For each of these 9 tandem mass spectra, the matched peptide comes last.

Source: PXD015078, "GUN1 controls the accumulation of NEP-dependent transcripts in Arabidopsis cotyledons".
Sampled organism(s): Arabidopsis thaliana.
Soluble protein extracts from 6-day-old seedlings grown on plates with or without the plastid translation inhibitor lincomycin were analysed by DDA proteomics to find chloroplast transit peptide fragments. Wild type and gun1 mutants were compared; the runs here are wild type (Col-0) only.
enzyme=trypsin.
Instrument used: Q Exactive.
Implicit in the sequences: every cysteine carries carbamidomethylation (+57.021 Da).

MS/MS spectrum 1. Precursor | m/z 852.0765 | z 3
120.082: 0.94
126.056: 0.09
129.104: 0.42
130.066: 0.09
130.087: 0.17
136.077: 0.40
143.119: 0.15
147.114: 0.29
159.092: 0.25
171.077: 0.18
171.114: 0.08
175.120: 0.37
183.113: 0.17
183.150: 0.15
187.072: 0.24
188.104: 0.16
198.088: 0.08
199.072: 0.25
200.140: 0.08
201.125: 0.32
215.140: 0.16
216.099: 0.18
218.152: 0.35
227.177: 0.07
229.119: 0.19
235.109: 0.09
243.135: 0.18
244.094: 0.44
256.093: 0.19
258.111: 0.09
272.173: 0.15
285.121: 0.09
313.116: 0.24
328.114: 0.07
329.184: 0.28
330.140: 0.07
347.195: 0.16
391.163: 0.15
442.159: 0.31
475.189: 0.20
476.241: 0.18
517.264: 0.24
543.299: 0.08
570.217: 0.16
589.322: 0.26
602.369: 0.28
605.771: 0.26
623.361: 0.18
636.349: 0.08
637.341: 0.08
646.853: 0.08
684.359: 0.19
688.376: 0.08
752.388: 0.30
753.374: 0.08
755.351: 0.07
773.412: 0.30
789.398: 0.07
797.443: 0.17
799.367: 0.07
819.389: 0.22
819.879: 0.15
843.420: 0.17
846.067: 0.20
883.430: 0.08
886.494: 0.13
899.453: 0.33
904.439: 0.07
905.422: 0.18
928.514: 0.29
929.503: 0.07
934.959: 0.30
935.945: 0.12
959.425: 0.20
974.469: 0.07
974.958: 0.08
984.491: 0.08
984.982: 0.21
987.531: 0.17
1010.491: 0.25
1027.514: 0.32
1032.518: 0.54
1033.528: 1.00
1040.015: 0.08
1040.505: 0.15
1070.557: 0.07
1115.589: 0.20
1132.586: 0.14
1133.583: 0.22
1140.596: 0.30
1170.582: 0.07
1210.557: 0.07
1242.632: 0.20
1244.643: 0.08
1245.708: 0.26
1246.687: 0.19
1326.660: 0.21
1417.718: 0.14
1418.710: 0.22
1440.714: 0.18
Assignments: y1 +K = 147.114 | y2 +A = 218.152 | y3 +E = 347.195 | y4 +E = 476.241 | y5 +L = 589.322 | y6 +Y = 752.388 | y7 +F = 899.453 | y8 +Q = 1027.514 | y9 +L = 1140.596 | y10 +W = 1326.660 | y11 +N = 1440.714 | y12 2+ +H = 789.398 | y15 2+ +SGF = 934.959 | y16 2+ +V = 984.491 | b2 +QS = 216.099 | b4 +GG = 330.140 | y1-H2O = 129.104 | y1-NH3 = 130.087 | y2-H2O = 200.140 | y2-NH3 = 201.125 | y3-H2O = 329.184 | y8-NH3 = 1010.491 | y17-NH3 2+ = 1040.015 | b2-H2O = 198.088 | b2-NH3 = 199.072 | b3-NH3 = 256.093 | b4-NH3 = 313.116 | b5-NH3 = 442.159 | b6-NH3 = 570.217 | b10-H2O = 959.425 | b12-H2O 2+ = 605.771 | b14-H2O 2+ = 755.351 | b15-H2O 2+ = 819.389 | b15-NH3 2+ = 819.879 | a2 = 188.104 | p-H2O 3+ = 846.067 | int. GE = 187.072 | int. LE-CO = 215.140 | int. LE = 243.135 | int. GGE = 244.094 | int. EQ = 258.111 | F immonium = 120.082 | Y immonium = 136.077 | W immonium = 159.092
Proposed peptide: QSGGEQVSGFHNWLQFYLEEAK [firm]
Matched intensity: 52%

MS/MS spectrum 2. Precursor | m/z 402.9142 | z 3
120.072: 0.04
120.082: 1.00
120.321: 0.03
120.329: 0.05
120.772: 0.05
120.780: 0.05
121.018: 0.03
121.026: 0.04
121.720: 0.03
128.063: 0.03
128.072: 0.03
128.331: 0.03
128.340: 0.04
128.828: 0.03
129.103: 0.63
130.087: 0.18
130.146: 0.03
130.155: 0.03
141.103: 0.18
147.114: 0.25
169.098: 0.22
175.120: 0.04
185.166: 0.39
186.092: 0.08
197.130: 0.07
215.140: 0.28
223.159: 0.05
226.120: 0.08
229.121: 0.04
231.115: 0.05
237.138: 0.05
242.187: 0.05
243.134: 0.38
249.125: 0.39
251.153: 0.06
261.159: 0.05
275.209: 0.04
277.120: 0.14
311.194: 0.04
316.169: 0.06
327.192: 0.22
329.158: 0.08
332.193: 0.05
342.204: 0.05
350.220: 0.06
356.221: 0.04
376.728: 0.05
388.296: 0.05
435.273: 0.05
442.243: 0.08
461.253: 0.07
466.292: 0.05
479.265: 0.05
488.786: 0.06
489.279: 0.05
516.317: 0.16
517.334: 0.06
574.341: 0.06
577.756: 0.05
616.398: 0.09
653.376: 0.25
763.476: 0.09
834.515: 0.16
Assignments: y1 +K = 147.114 | y2 +N = 261.159 | y3 +A = 332.193 | y5 +IA = 516.317 | y6 +H = 653.376 | y6 2+ = 327.192 | y7 2+ +V = 376.728 | b3 +VLE = 342.204 | y1-H2O = 129.103 | y1-NH3 = 130.087 | y9-H2O 2+ = 488.786 | y9-NH3 2+ = 489.279 | a2 = 185.166 | int. LVH = 350.220 | int. LEL = 356.221 | int. ELVH = 479.265
Proposed peptide: VLELVHIAANK [firm]
Matched intensity: 35%

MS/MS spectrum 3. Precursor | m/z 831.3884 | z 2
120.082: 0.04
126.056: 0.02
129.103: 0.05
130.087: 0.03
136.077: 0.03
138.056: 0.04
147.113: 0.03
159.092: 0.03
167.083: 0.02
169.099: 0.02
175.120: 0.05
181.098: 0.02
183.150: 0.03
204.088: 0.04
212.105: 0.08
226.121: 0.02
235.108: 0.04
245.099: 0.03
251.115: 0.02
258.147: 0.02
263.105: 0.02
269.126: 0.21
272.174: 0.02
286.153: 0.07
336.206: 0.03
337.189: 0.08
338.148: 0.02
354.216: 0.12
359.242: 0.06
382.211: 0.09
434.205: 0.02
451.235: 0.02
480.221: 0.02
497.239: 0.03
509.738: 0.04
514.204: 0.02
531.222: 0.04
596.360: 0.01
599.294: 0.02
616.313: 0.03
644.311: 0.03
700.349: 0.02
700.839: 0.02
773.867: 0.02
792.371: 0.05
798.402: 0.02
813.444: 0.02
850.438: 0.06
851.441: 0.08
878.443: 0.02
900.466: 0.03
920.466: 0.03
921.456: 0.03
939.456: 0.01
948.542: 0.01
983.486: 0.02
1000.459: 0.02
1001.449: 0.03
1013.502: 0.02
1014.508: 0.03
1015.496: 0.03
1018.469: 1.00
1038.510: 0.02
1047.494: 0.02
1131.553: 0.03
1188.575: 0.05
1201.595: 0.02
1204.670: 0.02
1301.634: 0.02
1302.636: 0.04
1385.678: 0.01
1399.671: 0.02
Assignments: y1 +R = 175.120 | y3 +AL = 359.242 | y7 = 792.371 | y9 +PE = 1018.469 | y9 2+ = 509.738 | y10 +I = 1131.553 | y11 +G = 1188.575 | y13 +PN = 1399.671 | y14 2+ +F = 773.867 | b2 +DF = 263.105 | b5 +PNG = 531.222 | b6 +I = 644.311 | y9-H2O = 1000.459 | y9-NH3 = 1001.449 | a2 = 235.108 | a6 = 616.313 | int. PN = 212.105 | int. PNG = 269.126 | int. PNGI = 382.211 | F immonium = 120.082
Proposed peptide: DFPNGIPECGTDALR [firm]
Matched intensity: 57%

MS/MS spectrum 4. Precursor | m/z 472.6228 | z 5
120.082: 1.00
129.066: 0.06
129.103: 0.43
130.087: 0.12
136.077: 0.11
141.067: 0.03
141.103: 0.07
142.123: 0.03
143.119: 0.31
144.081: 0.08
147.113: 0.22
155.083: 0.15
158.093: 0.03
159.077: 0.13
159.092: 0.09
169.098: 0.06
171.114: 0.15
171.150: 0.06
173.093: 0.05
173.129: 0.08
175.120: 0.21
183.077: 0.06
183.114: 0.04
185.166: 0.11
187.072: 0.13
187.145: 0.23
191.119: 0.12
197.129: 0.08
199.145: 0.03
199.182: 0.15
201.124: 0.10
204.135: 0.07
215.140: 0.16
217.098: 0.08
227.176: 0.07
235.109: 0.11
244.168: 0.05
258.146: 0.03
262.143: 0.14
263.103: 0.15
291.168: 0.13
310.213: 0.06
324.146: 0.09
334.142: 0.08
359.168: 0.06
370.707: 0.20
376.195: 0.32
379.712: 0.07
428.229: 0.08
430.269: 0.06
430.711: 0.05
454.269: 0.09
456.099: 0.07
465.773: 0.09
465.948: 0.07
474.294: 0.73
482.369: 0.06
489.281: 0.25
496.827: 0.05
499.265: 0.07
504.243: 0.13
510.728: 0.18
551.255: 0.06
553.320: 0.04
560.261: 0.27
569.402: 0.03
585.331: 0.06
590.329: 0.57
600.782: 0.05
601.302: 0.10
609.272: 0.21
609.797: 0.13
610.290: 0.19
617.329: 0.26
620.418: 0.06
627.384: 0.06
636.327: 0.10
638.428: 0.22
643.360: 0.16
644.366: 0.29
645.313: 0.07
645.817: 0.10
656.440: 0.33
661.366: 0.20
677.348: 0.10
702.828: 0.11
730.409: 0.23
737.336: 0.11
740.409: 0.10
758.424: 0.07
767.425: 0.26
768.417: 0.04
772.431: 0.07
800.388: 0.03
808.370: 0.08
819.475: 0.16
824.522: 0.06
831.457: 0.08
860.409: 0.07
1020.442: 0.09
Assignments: y1 +K = 147.113 | y2 +G = 204.135 | y3 +S = 291.168 | y4 +H = 428.229 | y5 +A = 499.265 | y6 +H = 636.327 | y8 +SH = 860.409 | y8 2+ = 430.711 | y9 +C = 1020.442 | y9 2+ = 510.728 | y10 2+ +V = 560.261 | y11 2+ +V = 609.797 | y12 2+ +A = 645.313 | y13 2+ +D = 702.828 | b5 = 609.272 | b7 +AG = 737.336 | b8 +A = 808.370 | y1-H2O = 129.103 | y1-NH3 = 130.087 | y10-H2O 2+ = 551.255 | y11-H2O 2+ = 600.782 | int. AFD = 334.142 | F immonium = 120.082 | y12 2+ iso1 = 645.817
Proposed peptide: KFSMDAGAFDAVVCSHHAHSGK [firm]
Matched intensity: 29%

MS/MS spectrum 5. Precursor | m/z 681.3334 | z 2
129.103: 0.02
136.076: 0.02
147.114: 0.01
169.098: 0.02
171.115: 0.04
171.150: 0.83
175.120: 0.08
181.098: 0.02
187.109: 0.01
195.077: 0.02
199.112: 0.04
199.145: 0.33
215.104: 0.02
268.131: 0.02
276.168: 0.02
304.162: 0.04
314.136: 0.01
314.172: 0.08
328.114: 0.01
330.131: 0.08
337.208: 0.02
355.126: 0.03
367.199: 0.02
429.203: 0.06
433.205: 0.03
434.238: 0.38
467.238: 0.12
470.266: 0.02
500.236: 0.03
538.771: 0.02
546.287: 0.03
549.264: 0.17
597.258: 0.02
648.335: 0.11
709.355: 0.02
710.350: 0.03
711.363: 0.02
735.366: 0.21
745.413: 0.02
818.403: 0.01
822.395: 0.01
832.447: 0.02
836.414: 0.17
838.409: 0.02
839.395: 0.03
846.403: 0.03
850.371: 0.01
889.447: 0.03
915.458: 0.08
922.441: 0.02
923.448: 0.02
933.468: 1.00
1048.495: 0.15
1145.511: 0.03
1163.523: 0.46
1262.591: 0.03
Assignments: y1 +R = 175.120 | y2 +T = 276.168 | y4 +GT = 434.238 | y5 +D = 549.264 | y6 +V = 648.335 | y7 +S = 735.366 | y8 +T = 836.414 | y9 +P = 933.468 | y9 2+ = 467.238 | y10 +D = 1048.495 | y11 +D = 1163.523 | y12 +V = 1262.591 | b2 +VV = 199.145 | b3 +D = 314.172 | b4 +D = 429.203 | y8-H2O = 818.403 | y9-H2O = 915.458 | y11-H2O = 1145.511 | a2 = 171.150 | int. SV-H2O = 169.098 | int. SV = 187.109 | int. VD = 215.104 | int. DPT = 314.136 | int. DDP = 328.114 | int. VDD = 330.131 | int. PTSVD = 500.236
Proposed peptide: VVDDPTSVDGTTR [firm]
Matched intensity: 87%

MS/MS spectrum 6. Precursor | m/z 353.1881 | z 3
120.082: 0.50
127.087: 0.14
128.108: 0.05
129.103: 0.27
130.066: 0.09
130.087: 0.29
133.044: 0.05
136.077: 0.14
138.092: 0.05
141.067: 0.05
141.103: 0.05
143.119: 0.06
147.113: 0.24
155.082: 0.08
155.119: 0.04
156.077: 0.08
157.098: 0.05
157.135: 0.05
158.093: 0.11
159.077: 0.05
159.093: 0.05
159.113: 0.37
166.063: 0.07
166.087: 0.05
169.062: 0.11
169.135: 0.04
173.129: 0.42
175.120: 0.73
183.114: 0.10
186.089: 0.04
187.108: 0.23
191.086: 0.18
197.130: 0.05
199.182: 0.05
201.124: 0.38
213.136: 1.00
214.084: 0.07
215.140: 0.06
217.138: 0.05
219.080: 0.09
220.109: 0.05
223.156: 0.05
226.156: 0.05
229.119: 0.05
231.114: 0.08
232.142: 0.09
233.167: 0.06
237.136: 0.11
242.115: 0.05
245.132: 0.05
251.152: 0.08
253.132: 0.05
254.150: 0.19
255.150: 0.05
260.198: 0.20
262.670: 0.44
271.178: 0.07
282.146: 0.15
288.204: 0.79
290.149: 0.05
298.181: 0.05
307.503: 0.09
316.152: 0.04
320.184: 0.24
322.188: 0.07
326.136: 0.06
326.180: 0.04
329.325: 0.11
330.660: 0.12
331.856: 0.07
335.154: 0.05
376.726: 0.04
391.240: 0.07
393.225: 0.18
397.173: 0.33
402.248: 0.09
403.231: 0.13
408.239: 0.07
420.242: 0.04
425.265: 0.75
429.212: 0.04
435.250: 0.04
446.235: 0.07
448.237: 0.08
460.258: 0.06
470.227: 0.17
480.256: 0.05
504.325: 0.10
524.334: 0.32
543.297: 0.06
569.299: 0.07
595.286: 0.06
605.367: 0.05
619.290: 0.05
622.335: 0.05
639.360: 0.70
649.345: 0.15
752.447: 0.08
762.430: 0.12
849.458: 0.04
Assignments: y1 +R = 175.120 | y2 +L = 288.204 | y3 +H = 425.265 | y3 2+ = 213.136 | y4 +V = 524.334 | y4 2+ = 262.670 | y5 +D = 639.360 | y5 2+ = 320.184 | y6 +I = 752.447 | y6 2+ = 376.726 | y7 2+ +S = 420.242 | b2 +M[Oxidation]A = 219.080 | y1-NH3 = 158.093 | y2-NH3 = 271.178 | y3-NH3 = 408.239 | y5-NH3 = 622.335 | b2-CH4SO = 155.082 | b3-CH4SO = 242.115 | b5-CH4SO = 470.227 | b6-CH4SO = 569.299 | a2 = 191.086 | p-CH4SO 3+ = 331.856 | int. SID = 316.152
Proposed peptide: M[Oxidation]ASIDVHLR [firm]
Matched intensity: 43%

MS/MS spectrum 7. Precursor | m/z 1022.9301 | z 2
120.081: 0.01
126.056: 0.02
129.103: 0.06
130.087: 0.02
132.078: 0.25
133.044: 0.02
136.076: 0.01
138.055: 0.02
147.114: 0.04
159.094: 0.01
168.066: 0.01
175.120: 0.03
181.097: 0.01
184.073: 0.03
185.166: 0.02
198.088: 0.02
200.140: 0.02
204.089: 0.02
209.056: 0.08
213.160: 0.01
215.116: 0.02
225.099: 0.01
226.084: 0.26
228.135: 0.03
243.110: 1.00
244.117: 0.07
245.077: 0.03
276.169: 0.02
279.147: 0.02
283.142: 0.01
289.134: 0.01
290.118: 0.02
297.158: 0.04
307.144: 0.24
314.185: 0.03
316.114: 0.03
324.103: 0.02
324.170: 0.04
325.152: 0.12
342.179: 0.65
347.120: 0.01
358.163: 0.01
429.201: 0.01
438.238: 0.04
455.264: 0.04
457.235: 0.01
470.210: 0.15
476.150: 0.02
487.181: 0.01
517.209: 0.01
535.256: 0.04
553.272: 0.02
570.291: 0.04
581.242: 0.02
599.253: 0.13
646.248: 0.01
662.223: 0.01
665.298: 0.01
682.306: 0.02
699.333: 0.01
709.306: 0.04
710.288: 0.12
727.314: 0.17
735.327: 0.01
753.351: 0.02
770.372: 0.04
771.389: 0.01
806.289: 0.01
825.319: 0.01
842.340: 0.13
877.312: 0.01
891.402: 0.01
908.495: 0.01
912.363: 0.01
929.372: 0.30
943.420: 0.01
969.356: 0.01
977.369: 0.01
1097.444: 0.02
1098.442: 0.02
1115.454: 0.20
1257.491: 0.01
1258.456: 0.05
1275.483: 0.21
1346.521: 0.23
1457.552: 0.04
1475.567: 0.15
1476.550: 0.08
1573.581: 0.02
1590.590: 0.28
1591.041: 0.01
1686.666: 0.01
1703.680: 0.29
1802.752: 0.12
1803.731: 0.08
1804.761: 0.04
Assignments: y1 +K = 147.114 | y2 +C = 307.144 | y3 +Y = 470.210 | y4 +E = 599.253 | y5 +Q = 727.314 | y6 +D = 842.340 | y7 +S = 929.372 | y8 +W = 1115.454 | y9 +C = 1275.483 | y10 +A = 1346.521 | y11 +E = 1475.567 | y12 +D = 1590.590 | y13 +L = 1703.680 | y14 +V = 1802.752 | b2 +NQ = 243.110 | b3 +V = 342.179 | b4 +L = 455.264 | b5 +D = 570.291 | b6 +E = 699.333 | b7 +A = 770.372 | y1-H2O = 129.103 | y1-NH3 = 130.087 | y2-H2O = 289.134 | y2-NH3 = 290.118 | y4-H2O = 581.242 | y5-H2O = 709.306 | y5-NH3 = 710.288 | y6-NH3 = 825.319 | y8-H2O = 1097.444 | y9-NH3 = 1258.456 | y11-H2O = 1457.552 | b2-H2O = 225.099 | b2-NH3 = 226.084 | b3-H2O = 324.170 | b3-NH3 = 325.152 | b4-NH3 = 438.238 | b6-NH3 = 682.306 | b7-NH3 = 753.351 | a2 = 215.116 | a3 = 314.185 | int. VL-CO = 185.166 | int. QV-CO = 200.140 | int. VL = 213.160 | int. QV = 228.135 | int. DE = 245.077 | int. DEA = 316.114 | int. YC = 324.103 | int. CW = 347.120 | int. LDE = 358.163 | int. LDEA = 429.201 | int. VLDE = 457.235 | int. DEAC = 476.150 | int. WSDQ = 517.209 | C(cam) immonium = 133.044 | Y immonium = 136.076 | W immonium = 159.094 | y8-H2O iso1 = 1098.442
Proposed peptide: NQVLDEACWSDQEYCK [firm]
Matched intensity: 83%

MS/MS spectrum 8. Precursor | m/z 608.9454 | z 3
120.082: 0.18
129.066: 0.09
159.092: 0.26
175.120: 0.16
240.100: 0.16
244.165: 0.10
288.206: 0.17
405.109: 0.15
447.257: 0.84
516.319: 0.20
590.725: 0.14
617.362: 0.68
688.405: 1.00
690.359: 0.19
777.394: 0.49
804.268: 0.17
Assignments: y1 +R = 175.120 | y2 +L = 288.206 | y4 +VE = 516.319 | y5 +T = 617.362 | y6 +A = 688.405 | int. CDE = 405.109
Proposed peptide: VCDECTTGDVATVELR [good]
Matched intensity: 47%

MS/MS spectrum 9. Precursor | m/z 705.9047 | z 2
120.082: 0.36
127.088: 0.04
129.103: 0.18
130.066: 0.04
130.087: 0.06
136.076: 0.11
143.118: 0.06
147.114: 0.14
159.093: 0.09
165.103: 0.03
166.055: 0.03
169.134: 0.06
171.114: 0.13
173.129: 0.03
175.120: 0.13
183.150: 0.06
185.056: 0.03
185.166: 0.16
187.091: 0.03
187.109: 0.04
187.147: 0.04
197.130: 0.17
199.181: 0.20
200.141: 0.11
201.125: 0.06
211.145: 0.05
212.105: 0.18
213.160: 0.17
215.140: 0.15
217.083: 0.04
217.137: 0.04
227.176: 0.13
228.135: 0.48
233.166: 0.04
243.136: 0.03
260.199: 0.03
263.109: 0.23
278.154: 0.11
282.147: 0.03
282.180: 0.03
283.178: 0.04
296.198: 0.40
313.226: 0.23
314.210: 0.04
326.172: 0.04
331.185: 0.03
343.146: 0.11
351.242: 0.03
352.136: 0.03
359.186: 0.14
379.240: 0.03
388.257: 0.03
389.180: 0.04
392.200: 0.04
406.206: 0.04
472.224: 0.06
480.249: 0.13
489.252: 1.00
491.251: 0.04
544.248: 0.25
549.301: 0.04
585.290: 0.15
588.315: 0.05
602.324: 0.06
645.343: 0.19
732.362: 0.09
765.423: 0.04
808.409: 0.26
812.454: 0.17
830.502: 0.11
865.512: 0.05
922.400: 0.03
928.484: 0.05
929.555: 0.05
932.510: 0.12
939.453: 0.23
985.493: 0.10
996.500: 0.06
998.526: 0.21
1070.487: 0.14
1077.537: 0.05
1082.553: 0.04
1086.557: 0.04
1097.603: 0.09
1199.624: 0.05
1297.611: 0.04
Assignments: y1 +K = 147.114 | y2 +L = 260.199 | y7 = 812.454 | y8 +W = 998.526 | y9 +V = 1097.603 | y9 2+ = 549.301 | b2 +LT = 215.140 | b3 +V = 314.210 | y1-H2O = 129.103 | y1-NH3 = 130.087 | y8-NH3 2+ = 491.251 | b2-H2O = 197.130 | b3-H2O = 296.198 | a2 = 187.147 | W immonium = 159.093
Proposed peptide: LTVVWGMINHLK [firm]
Matched intensity: 20%